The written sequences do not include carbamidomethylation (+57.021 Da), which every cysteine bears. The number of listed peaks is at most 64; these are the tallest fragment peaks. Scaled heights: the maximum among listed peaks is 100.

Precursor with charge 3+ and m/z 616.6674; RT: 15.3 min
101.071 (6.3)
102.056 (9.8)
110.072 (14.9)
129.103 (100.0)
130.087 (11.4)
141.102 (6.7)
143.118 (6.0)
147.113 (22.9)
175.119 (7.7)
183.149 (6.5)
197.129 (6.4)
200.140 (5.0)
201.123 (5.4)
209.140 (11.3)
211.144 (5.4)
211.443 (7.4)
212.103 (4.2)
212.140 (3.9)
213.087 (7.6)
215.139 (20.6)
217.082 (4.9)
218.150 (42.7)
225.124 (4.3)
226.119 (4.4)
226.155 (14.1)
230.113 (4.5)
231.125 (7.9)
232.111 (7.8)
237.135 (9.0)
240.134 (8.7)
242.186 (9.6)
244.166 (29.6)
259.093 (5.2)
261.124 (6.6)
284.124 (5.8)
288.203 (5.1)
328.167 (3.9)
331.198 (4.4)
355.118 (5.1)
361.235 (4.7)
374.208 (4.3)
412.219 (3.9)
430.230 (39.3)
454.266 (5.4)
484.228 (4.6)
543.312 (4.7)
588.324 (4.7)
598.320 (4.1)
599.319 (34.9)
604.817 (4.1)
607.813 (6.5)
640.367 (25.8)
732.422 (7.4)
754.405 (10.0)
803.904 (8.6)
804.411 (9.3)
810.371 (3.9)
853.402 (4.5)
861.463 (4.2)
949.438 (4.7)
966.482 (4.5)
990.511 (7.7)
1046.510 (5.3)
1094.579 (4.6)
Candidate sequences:
* LKHVETEEKNPLPDAK (confidence 0.99)
Theoretical neutral mass: 1846.9789 Da | Intensity explained: 51% | Backbone bonds with an ion: 8 of 15 | Source protein: Microtubule-associated protein futsch-like (LOC116298974, A0A6P8ICI1) | Location: 324-339
Fragment annotation: 102.056 = Imm-E, 110.072 = Imm-H, 129.103 = y1-H2O, 130.087 = y1-NH3, 147.113 = y1, 200.140 = y2-H2O, 201.123 = y2-NH3, 218.150 = y2, 242.186 = b2, 284.124 = int PDA, 361.235 = b3-H2O, 412.219 = y4-H2O, 430.230 = y4, 543.312 = y5, 604.817 = b10²⁺, 640.367 = y6, 754.405 = y7, 803.904 = y14²⁺, 804.411 = y14²⁺ 13C, 966.482 = b8, 1094.579 = b9

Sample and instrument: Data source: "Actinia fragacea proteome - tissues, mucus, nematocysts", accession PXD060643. Taxonomy: Actinia fragacea. Sample details: extract: SDT buffer protein extract, trypsin digest. Proteolysis: trypsin. Fragment spectra were generated by HCD and measured on Q Exactive HF.